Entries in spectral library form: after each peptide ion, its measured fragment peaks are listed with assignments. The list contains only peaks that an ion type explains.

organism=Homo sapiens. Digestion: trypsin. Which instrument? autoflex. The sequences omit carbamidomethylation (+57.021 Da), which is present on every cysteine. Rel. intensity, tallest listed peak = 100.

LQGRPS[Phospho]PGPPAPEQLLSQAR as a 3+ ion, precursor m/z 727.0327
227.100 9 PE internal
242.149 4 b(2)
266.150 9 PPA internal
436.742 5 b(9)-H3PO4^2
455.270 39 b(4)
461.244 48 y(4)
485.271 14 b(10)-H3PO4^2
485.729 6 b(9)^2
512.282 8 y(9)-H2O^2
512.771 15 y(9)-NH3^2
520.784 42 b(11)-H3PO4^2
521.286 100 y(9)^2
534.252 6 b(10)^2
569.771 45 b(11)^2
570.272 56 b(11)^2 13C
574.327 54 y(5)
605.338 7 y(11)^2
621.337 11 b(6)-H3PO4
653.857 51 y(12)^2
654.363 59 y(12)^2 13C
682.819 18 b(13)^2
687.412 38 y(6)
689.343 4 y(19)^3
691.324 4 a(6)
694.382 8 prec-H3PO4^3
719.322 15 b(6)
721.356 5 prec-NH3^3
730.894 27 y(14)^2
775.416 13 b(8)-H3PO4
803.387 11 b(15)^2
815.474 30 y(7)
859.934 6 b(16)^2
862.912 13 y(16)^2
872.463 7 b(9)-H3PO4
873.398 29 b(8)
920.482 5 y(18)-H3PO4^2
944.519 15 y(8)
967.482 4 b(18)^2
969.473 19 y(18)^2
1033.503 7 y(19)^2
1041.562 86 y(9)
1138.534 36 b(11)
1209.654 8 y(11)
Match probability: 99%

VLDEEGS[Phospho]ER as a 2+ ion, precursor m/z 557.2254
430.206 23 y(4)-H3PO4
471.156 24 y(3)
487.204 13 LDEE internal
507.689 24 y(8)^2
559.241 18 y(5)-H3PO4
586.269 17 b(5)
657.222 16 y(5)
688.287 26 y(6)-H3PO4
786.275 15 y(6)
803.319 86 y(7)-H3PO4
901.292 100 y(7)
916.394 10 y(8)-H3PO4
1014.360 17 y(8)
Match probability: 99%